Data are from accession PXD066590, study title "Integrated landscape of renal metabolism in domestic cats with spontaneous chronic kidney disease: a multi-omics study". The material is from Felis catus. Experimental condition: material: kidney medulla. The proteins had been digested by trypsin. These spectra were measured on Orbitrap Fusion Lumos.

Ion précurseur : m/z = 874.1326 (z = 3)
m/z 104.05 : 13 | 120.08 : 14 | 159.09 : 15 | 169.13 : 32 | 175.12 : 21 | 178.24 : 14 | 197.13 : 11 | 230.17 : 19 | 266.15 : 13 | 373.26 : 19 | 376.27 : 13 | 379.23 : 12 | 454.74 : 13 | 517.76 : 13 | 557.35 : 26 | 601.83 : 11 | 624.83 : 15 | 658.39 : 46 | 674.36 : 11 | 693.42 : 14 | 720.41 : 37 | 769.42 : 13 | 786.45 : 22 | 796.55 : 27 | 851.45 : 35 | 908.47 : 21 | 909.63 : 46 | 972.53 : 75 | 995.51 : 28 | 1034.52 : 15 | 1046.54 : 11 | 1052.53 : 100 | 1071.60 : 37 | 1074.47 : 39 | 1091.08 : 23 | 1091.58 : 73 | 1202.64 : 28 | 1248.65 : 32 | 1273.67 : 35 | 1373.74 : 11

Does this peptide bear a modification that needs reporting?
The answer is yes: a TMT 6/10/11-plex tag on the N-terminus.

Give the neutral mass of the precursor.
2619.376 Da, the result of (m/z minus 1.00728) times 3.

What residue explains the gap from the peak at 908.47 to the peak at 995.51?
A gap of 87.04 fits serine (S), residue mass 87.03.

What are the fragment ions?
175.12 is y1, 373.26 is y3, 658.39 is y6, 786.45 is y7, 972.53 is y8, 1071.60 is y9, 1202.64 is y10, 601.83 is y10 2+, 1273.67 is y11, 557.35 is b3, 720.41 is b4, 851.45 is b5, 908.47 is b6, 995.51 is b7, 1052.53 is b8, 1248.65 is b10, 769.42 is y7-NH3, 1034.52 is b8-H2O, 169.13 is int(PV-CO), 197.13 is int(PV), 104.05 is imm. M, 159.09 is imm. W, 230.17 is tag ion

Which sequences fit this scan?
[TMT6plex]-LVDYMGSGPVVAMVWQGLDVVR, high, 99%

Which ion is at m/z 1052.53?
The ion b8 gives the peak at m/z 1052.53; it corresponds to the first 8 residues (LVDYMGSG), charge 1+.

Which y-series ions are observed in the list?
y1, y3, y6, y7, y8, y9, y10 and y11.